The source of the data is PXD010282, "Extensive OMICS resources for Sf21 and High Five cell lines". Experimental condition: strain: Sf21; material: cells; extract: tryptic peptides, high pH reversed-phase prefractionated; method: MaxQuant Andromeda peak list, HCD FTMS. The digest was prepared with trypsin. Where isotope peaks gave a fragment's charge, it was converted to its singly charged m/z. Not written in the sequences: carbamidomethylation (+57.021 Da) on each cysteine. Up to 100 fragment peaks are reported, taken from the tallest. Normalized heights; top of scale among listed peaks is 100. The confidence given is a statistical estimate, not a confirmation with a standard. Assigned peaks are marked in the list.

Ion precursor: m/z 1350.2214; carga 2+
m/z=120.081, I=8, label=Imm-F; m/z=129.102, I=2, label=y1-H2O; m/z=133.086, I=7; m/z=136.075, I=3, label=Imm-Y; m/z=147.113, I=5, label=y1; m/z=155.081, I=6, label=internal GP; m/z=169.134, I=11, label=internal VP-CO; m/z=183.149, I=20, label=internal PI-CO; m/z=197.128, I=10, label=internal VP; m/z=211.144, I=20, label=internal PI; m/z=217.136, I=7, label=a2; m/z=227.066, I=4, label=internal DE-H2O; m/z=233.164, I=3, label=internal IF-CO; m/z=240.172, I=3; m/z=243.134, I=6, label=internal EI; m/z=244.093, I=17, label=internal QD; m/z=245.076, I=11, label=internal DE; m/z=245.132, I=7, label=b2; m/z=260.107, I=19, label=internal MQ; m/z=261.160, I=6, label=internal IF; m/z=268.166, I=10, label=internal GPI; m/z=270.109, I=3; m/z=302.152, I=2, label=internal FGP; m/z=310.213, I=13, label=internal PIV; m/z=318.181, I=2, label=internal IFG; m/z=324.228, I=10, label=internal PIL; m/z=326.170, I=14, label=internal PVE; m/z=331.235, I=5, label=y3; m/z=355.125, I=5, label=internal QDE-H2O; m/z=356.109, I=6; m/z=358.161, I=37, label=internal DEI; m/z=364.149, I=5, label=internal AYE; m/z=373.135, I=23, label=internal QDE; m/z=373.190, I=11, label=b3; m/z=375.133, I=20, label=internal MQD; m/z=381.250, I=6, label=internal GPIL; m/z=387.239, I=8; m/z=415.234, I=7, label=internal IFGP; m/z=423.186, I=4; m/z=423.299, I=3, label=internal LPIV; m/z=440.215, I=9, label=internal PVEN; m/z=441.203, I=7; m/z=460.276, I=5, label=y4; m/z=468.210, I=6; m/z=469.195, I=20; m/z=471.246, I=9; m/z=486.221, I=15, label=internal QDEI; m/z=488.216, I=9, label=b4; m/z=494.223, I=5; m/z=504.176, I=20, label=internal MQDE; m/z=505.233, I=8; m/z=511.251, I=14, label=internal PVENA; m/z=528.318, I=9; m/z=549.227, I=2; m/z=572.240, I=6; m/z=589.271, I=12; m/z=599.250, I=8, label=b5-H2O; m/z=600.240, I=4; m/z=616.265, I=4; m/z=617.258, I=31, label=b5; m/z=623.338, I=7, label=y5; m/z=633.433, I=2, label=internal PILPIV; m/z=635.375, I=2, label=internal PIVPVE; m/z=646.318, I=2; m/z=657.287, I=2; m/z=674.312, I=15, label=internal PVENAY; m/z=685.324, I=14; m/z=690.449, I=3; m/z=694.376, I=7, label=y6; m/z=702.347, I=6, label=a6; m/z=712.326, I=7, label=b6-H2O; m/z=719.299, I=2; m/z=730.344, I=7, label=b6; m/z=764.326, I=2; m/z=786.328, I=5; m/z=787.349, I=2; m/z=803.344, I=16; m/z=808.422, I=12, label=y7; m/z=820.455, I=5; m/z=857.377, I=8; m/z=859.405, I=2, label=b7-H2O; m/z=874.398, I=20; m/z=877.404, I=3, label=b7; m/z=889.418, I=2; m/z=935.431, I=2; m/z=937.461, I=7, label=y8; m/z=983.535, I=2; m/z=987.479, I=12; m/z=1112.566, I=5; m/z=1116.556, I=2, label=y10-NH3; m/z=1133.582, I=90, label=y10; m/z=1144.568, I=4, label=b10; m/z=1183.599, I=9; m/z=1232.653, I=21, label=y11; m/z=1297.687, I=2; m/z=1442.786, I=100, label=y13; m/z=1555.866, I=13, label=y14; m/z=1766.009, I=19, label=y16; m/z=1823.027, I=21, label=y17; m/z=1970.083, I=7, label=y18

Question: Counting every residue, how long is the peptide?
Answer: The peptide is 24 residues long.

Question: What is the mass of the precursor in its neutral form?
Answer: Computed: 2698.428 Da. Method: (m/z − 1.00728) × 2.

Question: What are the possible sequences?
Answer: IMQDEIFGPILPIVPVENAYEAIK
Match confidence: secure